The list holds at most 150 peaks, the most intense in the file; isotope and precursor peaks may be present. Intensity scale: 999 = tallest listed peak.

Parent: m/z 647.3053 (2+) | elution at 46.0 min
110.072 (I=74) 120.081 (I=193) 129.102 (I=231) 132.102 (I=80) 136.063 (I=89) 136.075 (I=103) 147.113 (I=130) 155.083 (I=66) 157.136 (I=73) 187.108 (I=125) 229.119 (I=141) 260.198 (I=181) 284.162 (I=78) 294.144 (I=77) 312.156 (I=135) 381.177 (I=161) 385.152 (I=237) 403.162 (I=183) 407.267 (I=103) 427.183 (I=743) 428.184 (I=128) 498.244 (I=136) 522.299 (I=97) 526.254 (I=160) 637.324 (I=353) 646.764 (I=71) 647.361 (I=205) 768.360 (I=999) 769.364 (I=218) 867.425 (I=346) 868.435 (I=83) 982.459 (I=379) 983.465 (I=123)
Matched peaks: 147.113 is y1 +K | 260.198 is y2 +L | 407.267 is y3 +F | 522.299 is y4 +D | 637.324 is y5 +D | 768.360 is y6 +M | 867.425 is y7 +V | 982.459 is y8 +D | 312.156 is b3 +[Gln->pyro-Glu]-QSI | 427.183 is b4 +D | 526.254 is b5 +V | 129.102 is y1-H2O | 294.144 is b3-H2O | 284.162 is a3 | 229.119 is internal ID | 120.081 is immonium F | 428.184 is b4 isotope | 769.364 is y6 isotope | 868.435 is y7 isotope | 983.465 is y8 isotope
Interpretation: [Gln->pyro-Glu]-QSIDVMDDFLK
Assignment confidence: almost certain, 99%
Theoretical neutral mass: 1292.5959 Da
Error: +0.1 ppm
Explained intensity: 75%
Cleavages seen: 8 of 10

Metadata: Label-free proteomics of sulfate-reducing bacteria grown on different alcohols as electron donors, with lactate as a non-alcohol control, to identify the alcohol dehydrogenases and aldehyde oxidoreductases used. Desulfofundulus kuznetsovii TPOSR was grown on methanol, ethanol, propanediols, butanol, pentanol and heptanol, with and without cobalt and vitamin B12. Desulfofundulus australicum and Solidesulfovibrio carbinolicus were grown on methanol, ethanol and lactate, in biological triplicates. Sample details: organism: Desulfofundulus kuznetsovii; strain: TPOSR; material: cells; genotype: wild type; treatment: electron donor: lactate (control); dose: 20 mM; time: mid-exponential phase; setting: 55 °C. The protein sample was treated with trypsin for digestion. Data were collected with HCD fragmentation on Orbitrap Exploris 480.